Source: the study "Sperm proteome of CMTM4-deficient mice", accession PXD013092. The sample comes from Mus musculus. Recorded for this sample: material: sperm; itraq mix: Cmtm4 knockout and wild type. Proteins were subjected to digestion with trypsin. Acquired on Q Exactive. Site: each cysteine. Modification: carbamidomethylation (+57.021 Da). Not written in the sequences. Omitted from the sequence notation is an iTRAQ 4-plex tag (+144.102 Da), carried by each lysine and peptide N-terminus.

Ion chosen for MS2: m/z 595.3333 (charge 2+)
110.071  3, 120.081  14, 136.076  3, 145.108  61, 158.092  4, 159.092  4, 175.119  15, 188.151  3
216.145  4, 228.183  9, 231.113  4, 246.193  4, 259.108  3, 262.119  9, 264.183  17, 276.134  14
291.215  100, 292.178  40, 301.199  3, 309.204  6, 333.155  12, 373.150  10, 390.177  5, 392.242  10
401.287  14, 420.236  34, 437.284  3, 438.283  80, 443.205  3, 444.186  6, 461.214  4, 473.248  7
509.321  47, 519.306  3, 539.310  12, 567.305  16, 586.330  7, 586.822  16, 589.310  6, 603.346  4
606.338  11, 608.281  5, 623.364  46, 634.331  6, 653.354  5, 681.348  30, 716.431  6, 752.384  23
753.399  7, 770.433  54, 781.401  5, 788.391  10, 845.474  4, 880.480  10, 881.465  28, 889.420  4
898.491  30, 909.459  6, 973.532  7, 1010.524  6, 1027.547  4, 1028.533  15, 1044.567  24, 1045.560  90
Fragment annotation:
- 291.215: y_1
- 438.283: y_2
- 509.321: y_3
- 623.364: y_4
- 770.433: y_5
- 898.491: y_6
- 292.178: b_1
- 420.236: b_2
- 567.305: b_3
- 681.348: b_4
- 752.384: b_5
- 606.338: y_4-NH3
- 753.399: y_5-NH3
- 881.465: y_6-NH3
- 264.183: a_1
- 392.242: a_2
- 539.310: a_3
- 653.354: a_4
- 586.330: parent-H2O(2+)
- 586.822: parent-NH3(2+)
- 262.119: int FN
- 276.134: int QF
- 333.155: int FNA
- 390.177: int QFN
- 461.214: int QFNA
- 120.081: imm F
- 145.108: whole tag
Match: FQFNAFK, 99%
Molecular formula: C53[13C]6H84N12[15N]2O12 | Theoretical neutral mass: 1188.6535 Da | Share of listed intensity explained: 69% | Cleavages seen: 6 of 6 | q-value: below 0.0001 | Taxon: Mus musculus | Residues the ladder does not order: none